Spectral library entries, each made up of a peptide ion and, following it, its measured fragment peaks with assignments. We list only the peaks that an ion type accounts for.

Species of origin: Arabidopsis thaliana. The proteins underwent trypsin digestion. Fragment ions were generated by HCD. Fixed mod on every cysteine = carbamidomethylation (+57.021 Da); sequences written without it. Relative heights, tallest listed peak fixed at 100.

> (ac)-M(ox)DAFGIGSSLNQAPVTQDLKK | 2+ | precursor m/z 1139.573
190.052 33 b1
305.080 73 b2
315.165 21 internal-SLN
376.119 96 b3
523.184 32 b4
580.209 68 b5
732.430 26 y6
928.546 100 y8
999.576 25 y9
1241.689 33 y11
1585.867 32 y15
Probability correct: 99%